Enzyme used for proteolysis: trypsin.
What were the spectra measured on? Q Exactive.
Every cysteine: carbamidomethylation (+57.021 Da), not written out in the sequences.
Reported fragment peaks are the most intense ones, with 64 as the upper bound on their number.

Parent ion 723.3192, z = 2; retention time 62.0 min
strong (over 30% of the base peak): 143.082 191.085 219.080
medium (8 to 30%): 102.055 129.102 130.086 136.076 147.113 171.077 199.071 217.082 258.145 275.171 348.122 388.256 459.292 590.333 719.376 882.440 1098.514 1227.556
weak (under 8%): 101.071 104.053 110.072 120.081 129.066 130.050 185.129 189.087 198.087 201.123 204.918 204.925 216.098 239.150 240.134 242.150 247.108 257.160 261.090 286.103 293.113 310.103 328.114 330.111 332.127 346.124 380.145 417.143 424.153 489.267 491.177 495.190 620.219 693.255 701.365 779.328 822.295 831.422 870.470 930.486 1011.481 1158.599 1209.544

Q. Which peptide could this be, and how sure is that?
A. SMESEYEMALQK (confident)

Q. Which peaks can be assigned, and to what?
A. 101.07 (imm Q), 102.06 (imm E), 104.05 (imm M), 129.10 (y1-18), 130.09 (y1-17), 136.08 (imm Y), 147.11 (y1), 185.13 (internal AL), 189.09 (internal ES-28), 191.09 (a2), 199.07 (internal ES-18), 217.08 (internal ES), 219.08 (b2), 242.15 (internal LQ), 257.16 (y2-18), 258.15 (y2-17), 261.09 (internal ME), 275.17 (y2), 293.11 (internal EY), 328.11 (internal ESE-18), 330.11 (b3-18), 332.13 (internal EMA), 346.12 (internal ESE), 348.12 (b3), 380.15 (internal SEY), 388.26 (y3), 417.14 (b4-18), 424.15 (internal YEM), 459.29 (y4), 495.19 (internal YEMA), 590.33 (y5), 701.37 (y6-18), 719.38 (y6), 882.44 (y7), 1011.48 (y8), 1098.51 (y9), 1209.54 (y10-18), 1227.56 (y10)

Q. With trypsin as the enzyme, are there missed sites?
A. The peptide contains none.

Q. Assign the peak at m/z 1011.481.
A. The annotation at m/z 1011.481 is y8, which stands for the last 8 residues (EYEMALQK), charge 1+.

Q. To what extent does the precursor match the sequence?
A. Error +1.7 ppm vs. calculated m/z 723.3180.